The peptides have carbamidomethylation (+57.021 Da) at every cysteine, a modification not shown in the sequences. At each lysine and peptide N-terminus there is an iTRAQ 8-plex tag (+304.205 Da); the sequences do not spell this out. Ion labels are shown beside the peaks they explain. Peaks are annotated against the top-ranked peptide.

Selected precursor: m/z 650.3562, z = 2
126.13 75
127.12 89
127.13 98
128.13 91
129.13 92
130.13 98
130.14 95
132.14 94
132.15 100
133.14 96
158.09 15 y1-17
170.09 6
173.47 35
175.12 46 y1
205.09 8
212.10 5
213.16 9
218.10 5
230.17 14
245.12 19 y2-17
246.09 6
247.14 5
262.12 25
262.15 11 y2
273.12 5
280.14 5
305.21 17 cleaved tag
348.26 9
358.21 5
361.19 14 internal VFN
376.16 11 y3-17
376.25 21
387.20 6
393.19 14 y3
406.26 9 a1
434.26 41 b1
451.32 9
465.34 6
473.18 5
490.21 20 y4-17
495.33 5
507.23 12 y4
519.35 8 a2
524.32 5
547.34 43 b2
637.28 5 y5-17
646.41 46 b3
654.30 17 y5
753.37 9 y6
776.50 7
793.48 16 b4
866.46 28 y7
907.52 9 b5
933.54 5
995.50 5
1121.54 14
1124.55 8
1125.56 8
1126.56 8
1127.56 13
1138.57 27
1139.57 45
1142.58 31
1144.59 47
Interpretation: EIVFNMSR
Assignment confidence: 99%
Competing matches: none found
Modifications: only the fixed ones
Molecular formula: C50[13C]7H94N15[15N]O16S
Error: +1.4 ppm
Explained intensity: 23%
Backbone bonds with an ion: 7 of 7
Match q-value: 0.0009
Precursor neutral mass: 1298.698 Da
Order not shown by the fragments: none

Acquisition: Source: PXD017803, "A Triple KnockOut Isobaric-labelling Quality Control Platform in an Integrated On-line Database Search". The sample was sourced from Saccharomyces cerevisiae. The proteins were cleaved with trypsin. The peptide ions were fragmented by HCD.